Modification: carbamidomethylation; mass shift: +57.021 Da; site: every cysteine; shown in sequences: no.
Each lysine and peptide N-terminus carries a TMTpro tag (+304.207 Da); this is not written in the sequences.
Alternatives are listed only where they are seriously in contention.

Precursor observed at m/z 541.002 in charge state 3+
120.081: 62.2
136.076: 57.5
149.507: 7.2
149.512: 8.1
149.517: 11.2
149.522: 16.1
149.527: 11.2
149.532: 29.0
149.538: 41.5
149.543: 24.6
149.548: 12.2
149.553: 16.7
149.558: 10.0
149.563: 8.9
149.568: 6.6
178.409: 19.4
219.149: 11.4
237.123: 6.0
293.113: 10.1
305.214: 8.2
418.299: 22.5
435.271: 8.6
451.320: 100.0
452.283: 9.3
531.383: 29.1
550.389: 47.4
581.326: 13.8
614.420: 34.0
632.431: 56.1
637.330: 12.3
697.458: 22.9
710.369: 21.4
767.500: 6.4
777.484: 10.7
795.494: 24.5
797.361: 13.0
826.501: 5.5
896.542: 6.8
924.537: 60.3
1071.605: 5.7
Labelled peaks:
| m/z | ion |
|---|---|
| 451.32 | y_1 |
| 550.39 | y_2 |
| 697.46 | y_3 |
| 826.50 | y_4 |
| 418.30 | b_1 |
| 531.38 | b_2 |
| 632.43 | b_3 |
| 795.49 | b_4 |
| 924.54 | b_5 |
| 1071.61 | b_6 |
| 614.42 | b_3-H2O |
| 777.48 | b_4-H2O |
| 767.50 | a_4 |
| 896.54 | a_5 |
| 293.11 | internal YE |
| 120.08 | immonium F |
| 136.08 | immonium Y |
| 305.21 | cleaved tag |
What it could be:
1) LLTYEFVK (firm)
Mods: only the fixed ones; Chemical formula: C66[13C]14H127N11[15N]4O19; Calculated mass: 1619.9784 Da; Backbone bonds with an ion: 7 of 7; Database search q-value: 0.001; Source protein: Melanoma-associated antigen D1 (MAGED1, Q9Y5V3); Residues: 606-613; Protein's organism: Homo sapiens; Precursor neutral mass: 1619.984 Da

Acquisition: Organism of origin: Homo sapiens. Protein digestion was performed with trypsin. MS2 spectra: HCD, acquired on Orbitrap Fusion Lumos.